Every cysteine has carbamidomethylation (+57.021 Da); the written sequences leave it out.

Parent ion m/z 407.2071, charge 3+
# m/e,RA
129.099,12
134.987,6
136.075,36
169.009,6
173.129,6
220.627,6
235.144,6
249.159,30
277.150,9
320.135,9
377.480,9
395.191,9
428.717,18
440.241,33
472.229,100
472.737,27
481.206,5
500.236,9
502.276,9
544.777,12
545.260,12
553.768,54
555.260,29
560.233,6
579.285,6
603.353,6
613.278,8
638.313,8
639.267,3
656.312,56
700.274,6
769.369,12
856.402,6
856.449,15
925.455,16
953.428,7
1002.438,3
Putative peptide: LYSSITDHQR (secure, 99%)
Modified residues: none
Chemical formula: C52H82N16O18
Error: +0.1 ppm
Explained intensity: 66%
Backbone bonds with an ion: 6 of 9
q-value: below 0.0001
Organism: Sus scrofa
Fragment assignments:
imm. Y: 136.075
a2: 249.159
b2: 277.150
y7 2+: 428.717
y3: 440.241
y8 2+: 472.229
y9-NH3 2+: 545.260
y9 2+: 553.768
y4: 555.260
y5-H2O: 638.313
y5: 656.312
y8-H2O: 925.455

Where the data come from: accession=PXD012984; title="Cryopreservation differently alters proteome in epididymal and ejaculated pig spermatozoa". Organism(s): Sus scrofa domesticus. Sample details: material: spermatozoa. Proteins were digested with trypsin. Data acquired on TripleTOF 5600.